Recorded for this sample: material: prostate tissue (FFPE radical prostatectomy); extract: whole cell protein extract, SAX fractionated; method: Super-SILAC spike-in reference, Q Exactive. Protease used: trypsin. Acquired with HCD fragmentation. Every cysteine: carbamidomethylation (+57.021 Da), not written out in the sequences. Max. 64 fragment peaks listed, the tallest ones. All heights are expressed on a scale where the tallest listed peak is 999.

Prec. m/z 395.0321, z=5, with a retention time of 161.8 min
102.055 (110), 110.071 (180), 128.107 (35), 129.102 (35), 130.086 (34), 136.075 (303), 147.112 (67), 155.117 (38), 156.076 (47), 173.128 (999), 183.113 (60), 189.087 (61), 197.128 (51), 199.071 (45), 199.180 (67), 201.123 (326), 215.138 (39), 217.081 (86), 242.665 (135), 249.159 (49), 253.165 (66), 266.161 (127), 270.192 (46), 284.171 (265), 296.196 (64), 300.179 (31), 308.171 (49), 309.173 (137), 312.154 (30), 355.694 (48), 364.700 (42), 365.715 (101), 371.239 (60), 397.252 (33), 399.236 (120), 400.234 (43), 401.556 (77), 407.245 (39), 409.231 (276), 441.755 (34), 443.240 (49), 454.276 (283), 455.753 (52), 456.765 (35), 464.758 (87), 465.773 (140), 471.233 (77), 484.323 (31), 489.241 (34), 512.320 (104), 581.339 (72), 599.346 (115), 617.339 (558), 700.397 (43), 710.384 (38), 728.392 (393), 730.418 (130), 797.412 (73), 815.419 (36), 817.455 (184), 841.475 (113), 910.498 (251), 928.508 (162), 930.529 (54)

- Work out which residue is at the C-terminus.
  The residue is lysine (K).

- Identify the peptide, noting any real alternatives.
  - LRELSELSLLSLYGIHK	0.99

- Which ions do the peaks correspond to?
  y1 147.11
y2 284.17
y3 397.25
y4 454.28
y5 617.34
y5^2 309.17
y6 730.42
y6^2 365.72
y7 817.46
y7^2 409.23
y8^2 465.77
b2 270.19
b3 399.24
b4 512.32
b5 599.35
b5^2 300.18
b6 728.39
b6^2 364.70
b7 841.48
b8 928.51
b8^2 464.76
y1-H2O 129.10
y1-NH3 130.09
y2-H2O 266.16
y8-H2O^2 456.77
b2-NH3 253.17
b5-H2O 581.34
b6-H2O 710.38
b6-H2O^2 355.69
b8-H2O 910.50
b8-H2O^2 455.75
a3 371.24
a4 484.32
a6 700.40
internal LS-CO 173.13
internal LS-H2O 183.11
internal SE-CO 189.09
internal SE-H2O 199.07
internal LS 201.12
internal SE 217.08
internal GIH 308.17
internal YGIH 471.23
immonium E 102.06
immonium H 110.07
immonium Y 136.08

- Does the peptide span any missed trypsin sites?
  1; cleavage was missed after R2.

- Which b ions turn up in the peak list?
  b2, b3, b4, b5, b6, b7 and b8.

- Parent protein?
  Prostatic acid phosphatase (ACP3, P15309), residues 235 to 251.

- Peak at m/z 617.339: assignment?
  Ion y5 is the peak at m/z 617.339: the last 5 residues (YGIHK), charge 1+.